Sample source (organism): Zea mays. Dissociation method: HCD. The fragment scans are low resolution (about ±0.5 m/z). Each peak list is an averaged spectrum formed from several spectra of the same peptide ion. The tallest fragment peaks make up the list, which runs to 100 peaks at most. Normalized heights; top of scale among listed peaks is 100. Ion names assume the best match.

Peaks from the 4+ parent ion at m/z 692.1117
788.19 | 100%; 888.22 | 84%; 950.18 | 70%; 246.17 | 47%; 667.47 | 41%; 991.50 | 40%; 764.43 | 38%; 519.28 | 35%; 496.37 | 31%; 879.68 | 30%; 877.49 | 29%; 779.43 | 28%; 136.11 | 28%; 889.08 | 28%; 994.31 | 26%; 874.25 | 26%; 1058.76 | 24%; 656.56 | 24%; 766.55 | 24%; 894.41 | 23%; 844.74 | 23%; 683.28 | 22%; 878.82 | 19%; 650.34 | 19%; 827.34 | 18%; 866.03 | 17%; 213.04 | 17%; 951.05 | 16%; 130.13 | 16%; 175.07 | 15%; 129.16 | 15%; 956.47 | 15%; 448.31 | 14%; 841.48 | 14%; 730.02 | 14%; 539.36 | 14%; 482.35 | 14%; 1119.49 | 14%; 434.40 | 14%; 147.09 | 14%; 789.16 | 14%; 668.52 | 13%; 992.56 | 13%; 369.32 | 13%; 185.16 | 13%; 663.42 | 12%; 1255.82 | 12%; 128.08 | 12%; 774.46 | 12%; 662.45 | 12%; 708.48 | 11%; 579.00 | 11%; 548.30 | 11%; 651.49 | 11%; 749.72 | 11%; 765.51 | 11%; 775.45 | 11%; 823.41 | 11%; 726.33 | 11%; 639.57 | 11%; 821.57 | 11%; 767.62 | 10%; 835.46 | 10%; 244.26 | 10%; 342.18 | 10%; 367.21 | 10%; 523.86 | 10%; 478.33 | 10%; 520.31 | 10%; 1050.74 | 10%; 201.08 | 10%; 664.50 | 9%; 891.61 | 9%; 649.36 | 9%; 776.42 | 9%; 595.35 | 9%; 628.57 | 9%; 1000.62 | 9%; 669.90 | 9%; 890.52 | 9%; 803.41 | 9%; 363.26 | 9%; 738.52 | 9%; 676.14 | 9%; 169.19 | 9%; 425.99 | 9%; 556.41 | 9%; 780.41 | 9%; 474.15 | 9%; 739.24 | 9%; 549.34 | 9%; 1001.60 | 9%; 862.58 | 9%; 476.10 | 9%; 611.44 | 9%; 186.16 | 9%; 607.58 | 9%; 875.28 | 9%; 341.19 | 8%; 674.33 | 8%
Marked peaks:
m/z 175.07: y1
m/z 185.16: b3++
m/z 246.17: y2
m/z 369.32: b3
m/z 434.40: b8++
m/z 448.31: y4
m/z 482.35: b4
m/z 496.37: y9++
m/z 519.28: y5
m/z 520.31: y5 M+1
m/z 539.36: b5
m/z 650.34: y6
m/z 667.47: b6
m/z 668.52: b6 M+1
m/z 738.52: a7
m/z 766.55: b7
m/z 767.62: b7 M+1
m/z 779.43: y7
m/z 780.41: y7 M+1
m/z 788.19: b14++
m/z 844.74: b15++
m/z 888.22: b16++
m/z 894.41: y8
m/z 950.18: y17++
m/z 991.50: y9
m/z 992.56: y9 M+1
m/z 994.31: b18++
m/z 1000.62: y18++
m/z 1058.76: b19++
m/z 1255.82: y23++
Shortlist:
* RVLIGQVTPERLPDISPDEMASDAR | very strong
PTMs: none
Chemical formula: C117H197N35O40S
Share of listed intensity explained: 47%
Order taken from the database: R1-V2, P9-D14, S22-D23